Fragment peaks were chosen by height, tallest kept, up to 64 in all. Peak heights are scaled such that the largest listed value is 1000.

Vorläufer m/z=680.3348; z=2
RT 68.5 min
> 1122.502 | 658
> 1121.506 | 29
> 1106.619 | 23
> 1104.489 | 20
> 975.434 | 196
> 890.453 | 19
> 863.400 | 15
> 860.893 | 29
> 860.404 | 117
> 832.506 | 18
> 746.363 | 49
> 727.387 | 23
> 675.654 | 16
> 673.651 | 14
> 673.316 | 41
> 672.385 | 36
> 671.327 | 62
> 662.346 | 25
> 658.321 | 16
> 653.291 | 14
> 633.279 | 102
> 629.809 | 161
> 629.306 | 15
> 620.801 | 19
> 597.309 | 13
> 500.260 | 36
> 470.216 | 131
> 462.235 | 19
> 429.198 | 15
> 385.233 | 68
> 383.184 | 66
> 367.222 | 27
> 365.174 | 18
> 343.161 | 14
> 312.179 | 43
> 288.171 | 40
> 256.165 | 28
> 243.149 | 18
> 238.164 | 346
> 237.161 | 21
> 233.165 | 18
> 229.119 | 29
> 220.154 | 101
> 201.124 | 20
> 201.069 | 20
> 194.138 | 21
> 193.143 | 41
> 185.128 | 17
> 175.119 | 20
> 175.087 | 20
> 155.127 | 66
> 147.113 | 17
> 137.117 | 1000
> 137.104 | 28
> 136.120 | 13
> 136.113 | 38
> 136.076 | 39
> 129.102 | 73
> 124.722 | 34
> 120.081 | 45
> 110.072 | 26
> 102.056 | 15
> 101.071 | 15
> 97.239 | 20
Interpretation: TK[Label:13C(6)15N(2)]FDNLYSC[Nethylmaleimide]K[Label:13C(6)15N(2)] (prob. 0.99)
Chemical formula: C48[13C]12H90N10[15N]4O19S; Calculated monoisotopic mass: 1358.6511 Da; Intensity explained: 78%; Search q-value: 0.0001; Protein: Adenosylhomocysteinase-like 1 (AhcyL1, Q9VZX9); Residues: 276-285; Protein's organism: Drosophila melanogaster; Observed mass: 1358.655 Da
Marked peaks: 120.081: F immonium; 136.076: Y immonium; 137.117: y1-H2O; 155.127: y1; 220.154: b2-H2O; 238.164: b2; 343.161: int DNL; 365.174: y5-NH3(2+); 367.222: b3-H2O; 383.184: y2; 385.233: b3; 470.216: y3; 500.260: b4; 620.801: y9-H2O(2+); 629.809: y9(2+); 633.279: y4; 671.327: parent-H2O(2+); 727.387: b6; 746.363: y5; 860.404: y6; 890.453: b7; 975.434: y7; 1104.489: y8-H2O; 1122.502: y8

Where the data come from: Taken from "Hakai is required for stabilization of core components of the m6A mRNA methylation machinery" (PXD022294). Sample organism: Drosophila melanogaster. Experimental condition: strain: S2R+; material: cells; silac mix: Hakai knockdown (heavy) vs lacZ control knockdown (light), forward. Enzyme used for proteolysis: trypsin. Fragment spectra were generated by HCD and measured on Q Exactive Plus.